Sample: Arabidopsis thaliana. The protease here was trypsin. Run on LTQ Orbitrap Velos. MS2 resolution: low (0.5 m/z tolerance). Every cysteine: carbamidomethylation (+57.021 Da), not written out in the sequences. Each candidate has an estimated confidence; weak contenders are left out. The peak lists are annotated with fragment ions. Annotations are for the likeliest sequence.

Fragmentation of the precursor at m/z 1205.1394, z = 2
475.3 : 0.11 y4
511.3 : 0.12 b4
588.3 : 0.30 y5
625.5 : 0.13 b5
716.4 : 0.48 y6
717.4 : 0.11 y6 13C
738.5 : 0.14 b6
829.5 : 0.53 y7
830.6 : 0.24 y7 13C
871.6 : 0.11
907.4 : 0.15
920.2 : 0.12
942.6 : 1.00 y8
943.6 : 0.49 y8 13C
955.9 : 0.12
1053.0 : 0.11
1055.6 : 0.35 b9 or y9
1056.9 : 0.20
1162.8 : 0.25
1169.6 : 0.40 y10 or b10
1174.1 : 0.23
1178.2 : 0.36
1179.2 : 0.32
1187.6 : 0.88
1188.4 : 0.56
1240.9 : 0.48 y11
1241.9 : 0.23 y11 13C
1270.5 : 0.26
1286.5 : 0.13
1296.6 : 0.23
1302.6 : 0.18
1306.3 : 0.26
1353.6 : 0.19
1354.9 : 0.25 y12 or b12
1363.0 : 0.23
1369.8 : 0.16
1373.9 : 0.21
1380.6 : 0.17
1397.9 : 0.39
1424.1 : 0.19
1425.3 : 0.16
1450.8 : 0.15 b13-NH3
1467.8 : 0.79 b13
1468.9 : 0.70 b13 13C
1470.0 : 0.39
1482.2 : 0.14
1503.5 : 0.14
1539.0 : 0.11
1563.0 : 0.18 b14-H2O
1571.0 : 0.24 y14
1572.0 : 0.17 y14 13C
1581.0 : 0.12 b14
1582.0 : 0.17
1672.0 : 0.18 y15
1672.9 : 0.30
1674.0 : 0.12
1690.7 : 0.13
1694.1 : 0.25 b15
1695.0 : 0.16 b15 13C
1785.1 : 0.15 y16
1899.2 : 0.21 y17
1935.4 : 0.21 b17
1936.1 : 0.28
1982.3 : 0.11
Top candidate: [+42.0106]-NQILNLTTDNANILLQIDNAR
Reliability: 85%
Mods: acetylation on the N-terminus | Theoretical neutral mass: 2408.2660 Da | Error: -0.7 ppm | Intensity explained: 52% | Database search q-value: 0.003 | Residues whose order the peaks leave open: N1-L4, T8-N10, A11-I13, D18-R21